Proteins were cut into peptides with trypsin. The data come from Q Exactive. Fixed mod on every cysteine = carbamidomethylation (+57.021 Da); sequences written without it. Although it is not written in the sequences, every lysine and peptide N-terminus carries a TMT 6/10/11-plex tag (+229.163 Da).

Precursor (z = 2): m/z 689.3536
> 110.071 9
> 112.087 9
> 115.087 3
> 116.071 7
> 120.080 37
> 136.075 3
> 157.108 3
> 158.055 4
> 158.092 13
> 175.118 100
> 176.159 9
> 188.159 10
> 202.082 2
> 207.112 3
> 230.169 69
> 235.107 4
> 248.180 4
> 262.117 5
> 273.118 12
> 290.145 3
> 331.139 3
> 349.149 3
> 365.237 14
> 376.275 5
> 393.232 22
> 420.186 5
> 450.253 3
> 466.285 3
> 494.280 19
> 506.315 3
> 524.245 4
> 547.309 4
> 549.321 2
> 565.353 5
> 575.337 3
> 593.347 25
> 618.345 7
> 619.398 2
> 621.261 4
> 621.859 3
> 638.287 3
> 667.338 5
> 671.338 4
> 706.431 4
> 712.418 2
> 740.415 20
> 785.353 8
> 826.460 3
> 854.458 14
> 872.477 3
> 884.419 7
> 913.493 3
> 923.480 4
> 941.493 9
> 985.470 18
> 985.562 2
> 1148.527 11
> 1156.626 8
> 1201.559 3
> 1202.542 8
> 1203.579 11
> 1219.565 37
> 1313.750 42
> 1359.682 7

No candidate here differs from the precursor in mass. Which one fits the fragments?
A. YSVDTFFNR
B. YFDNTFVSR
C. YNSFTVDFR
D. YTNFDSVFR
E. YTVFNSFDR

Option E. Matching b and y ions: 4 for A, 4 for B, 5 for C, 6 for D and 14 for E.

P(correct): 99%
Ion assignments: 175.118 (y1), 230.169 (cleaved tag), 120.080 (F immonium), 593.347 (b3), 393.232 (b1), 740.415 (b4), 494.280 (b2), 985.470 (y8), 365.237 (a1), 854.458 (b5), 158.092 (y1-NH3), 273.118 (y2-NH3), 1203.579 (b8), 112.087 (R-NH3 immonium), 941.493 (b6), 785.353 (y6), 884.419 (y7), 565.353 (a3), 262.117 (FN internal), 420.186 (y3-NH3), 524.245 (y4), 923.480 (b6-H2O), 621.261 (y5-NH3), 235.107 (SF internal), 290.145 (y2), 638.287 (y5), 575.337 (b3-H2O), 207.112 (SF-CO internal), 157.108 (y1-H2O), 826.460 (a5), 136.075 (Y immonium), 349.149 (FNS internal), 913.493 (a6), 466.285 (a2), 331.139 (FNS-H2O internal), 712.418 (a4), 202.082 (NS internal)